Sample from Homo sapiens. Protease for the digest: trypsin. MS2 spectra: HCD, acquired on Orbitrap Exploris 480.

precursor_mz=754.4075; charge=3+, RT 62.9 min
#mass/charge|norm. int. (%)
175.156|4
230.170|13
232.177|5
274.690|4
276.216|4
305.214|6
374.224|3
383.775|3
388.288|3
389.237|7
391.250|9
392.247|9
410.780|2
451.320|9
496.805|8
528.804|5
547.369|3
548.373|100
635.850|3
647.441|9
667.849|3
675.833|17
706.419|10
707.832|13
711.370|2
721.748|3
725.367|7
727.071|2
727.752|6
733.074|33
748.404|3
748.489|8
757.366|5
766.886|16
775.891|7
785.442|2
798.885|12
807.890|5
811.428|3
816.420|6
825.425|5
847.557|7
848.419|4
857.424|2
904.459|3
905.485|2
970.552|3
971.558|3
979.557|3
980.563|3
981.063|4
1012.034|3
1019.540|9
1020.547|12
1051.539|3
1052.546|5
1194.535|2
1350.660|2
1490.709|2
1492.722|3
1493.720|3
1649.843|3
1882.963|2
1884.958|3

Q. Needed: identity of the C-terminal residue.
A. K, lysine.

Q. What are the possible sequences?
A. (tmtpro)-M(ox)K(tmtpro)GDY(ph)DVTVPK(tmtpro) (confidence 0.99)

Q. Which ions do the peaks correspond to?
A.
- y2(2+), 274.69
- tag ion, 305.21
- y1, 451.32
- b4(2+), 528.80
- y2, 548.37
- y3, 647.44
- b6(2+), 707.83
- parent-H3PO4(3+), 721.75
- parent-CH4SO(3+), 733.07
- parent-H2O(3+), 748.40
- y4, 748.49
- b7(2+), 757.37
- b8-H2O(2+), 798.89
- b8(2+), 807.89
- y5, 847.56
- b9-H2O(2+), 848.42
- b9(2+), 857.42
- y10(2+), 905.49
- b6-CH4SO, 1350.66
- b9-CH4SO, 1649.84

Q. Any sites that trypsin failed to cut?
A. Yes; the enzyme missed 1, after K2.

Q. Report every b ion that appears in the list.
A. b4, b6, b7, b8 and b9.

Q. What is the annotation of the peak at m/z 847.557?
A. The m/z 847.557 peak is y5, meaning the last 5 residues (VTVPK), charge 1+.

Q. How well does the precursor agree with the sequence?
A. Theoretical m/z 754.4071; mass error +0.5 ppm.